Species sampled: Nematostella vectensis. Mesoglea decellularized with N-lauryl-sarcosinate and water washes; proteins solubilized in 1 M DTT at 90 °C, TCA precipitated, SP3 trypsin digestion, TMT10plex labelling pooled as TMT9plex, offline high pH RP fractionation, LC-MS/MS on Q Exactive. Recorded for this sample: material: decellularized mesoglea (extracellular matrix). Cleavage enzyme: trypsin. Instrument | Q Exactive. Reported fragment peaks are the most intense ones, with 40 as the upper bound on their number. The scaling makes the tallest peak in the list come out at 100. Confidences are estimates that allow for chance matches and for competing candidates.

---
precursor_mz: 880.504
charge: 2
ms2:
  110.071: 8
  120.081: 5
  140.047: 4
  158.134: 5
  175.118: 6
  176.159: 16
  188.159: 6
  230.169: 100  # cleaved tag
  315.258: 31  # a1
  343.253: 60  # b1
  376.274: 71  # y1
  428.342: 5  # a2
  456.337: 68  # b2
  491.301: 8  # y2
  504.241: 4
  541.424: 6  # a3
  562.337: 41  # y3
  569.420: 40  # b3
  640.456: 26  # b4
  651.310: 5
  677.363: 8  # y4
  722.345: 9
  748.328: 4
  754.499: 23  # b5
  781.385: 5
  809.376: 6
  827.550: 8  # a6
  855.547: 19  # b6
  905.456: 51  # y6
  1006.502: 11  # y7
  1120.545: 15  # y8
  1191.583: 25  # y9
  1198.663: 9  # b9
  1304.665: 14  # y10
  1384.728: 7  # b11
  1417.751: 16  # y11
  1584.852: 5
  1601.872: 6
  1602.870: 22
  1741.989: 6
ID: [TMT6plex]-ILIANTPMDADK[TMT6plex]
Probability correct: 99%
Chemical formula: C72[13C]8H136N16[15N]2O23S
Monoisotopic mass: 1758.9956 Da
Backbone bonds with an ion: 10 of 11
Neutral mass: 1758.993 Da